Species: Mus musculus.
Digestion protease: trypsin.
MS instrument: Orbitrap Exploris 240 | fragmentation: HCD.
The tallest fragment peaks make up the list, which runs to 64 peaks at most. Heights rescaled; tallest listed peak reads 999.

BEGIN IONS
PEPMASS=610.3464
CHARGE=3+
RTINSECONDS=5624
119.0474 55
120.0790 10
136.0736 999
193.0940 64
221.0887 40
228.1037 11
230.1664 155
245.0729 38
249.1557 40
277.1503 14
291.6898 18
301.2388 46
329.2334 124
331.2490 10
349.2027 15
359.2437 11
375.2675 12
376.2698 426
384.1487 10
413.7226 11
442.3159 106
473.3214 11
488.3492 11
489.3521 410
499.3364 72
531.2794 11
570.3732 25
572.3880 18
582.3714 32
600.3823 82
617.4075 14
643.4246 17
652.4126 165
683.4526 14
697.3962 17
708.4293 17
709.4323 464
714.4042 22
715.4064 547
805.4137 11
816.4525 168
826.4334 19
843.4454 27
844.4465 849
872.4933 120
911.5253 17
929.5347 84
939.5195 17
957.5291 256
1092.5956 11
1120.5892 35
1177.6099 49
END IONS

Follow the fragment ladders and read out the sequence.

The precursor is at m/z 610.3464, its charge is 3+, and its neutral mass is 1828.017 Da.

y series, reading in from the C-terminus, initial value water plus a proton (19.018):
y1 376.2698: +357.2520 = K(+229.16)
y2 489.3521: +113.0823 = L/I
y3 652.4126: +163.0605 = Y
y4 709.4323: +57.0197 = G
y5 872.4933: +163.0610 = Y
Gap from the last y ion to MH+: 956.53 = a stretch of undetermined residues

b ions: N-terminus first, starting mass one proton (1.007):
b1 329.2334: +328.2261 = V with the terminal +229.16
b2 442.3159: +113.0825 = L/I
b3 499.3364: +57.0205 = G
b4 600.3823: +101.0459 = T
b5 715.4064: +115.0241 = D
b6 844.4465: +129.0401 = E
b7 957.5291: +113.0826 = L/I
b8 1120.5892: +163.0601 = Y
b9 1177.6099: +57.0207 = G
(MH+ - H2O) less the final b ion: 633.40 = a stretch of undetermined residues

Sequence matched: [+229.1629]-VLGTDELYGYLK[+229.1629] (theoretical mass 1828.039 Da). The mass differences alone cannot distinguish L from I.

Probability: 99%
Assignments: 136.0736 [Y immonium], 193.0940 [int YG-CO], 221.0887 [int YG], 230.1664 [intact tag], 245.0729 [int DE], 249.1557 [int LY-CO], 277.1503 [int LY], 301.2388 [a1], 329.2334 [b1], 359.2437 [y1-NH3], 376.2698 [y1], 384.1487 [int YGY], 442.3159 [b2], 489.3521 [y2], 499.3364 [b3], 572.3880 [a4], 582.3714 [b4-H2O], 600.3823 [b4], 652.4126 [y3], 697.3962 [b5-H2O], 709.4323 [y4], 715.4064 [b5], 816.4525 [a6], 826.4334 [b6-H2O], 844.4465 [b6], 872.4933 [y5], 929.5347 [a7], 939.5195 [b7-H2O], 957.5291 [b7], 1092.5956 [a8], 1120.5892 [b8], 1177.6099 [b9]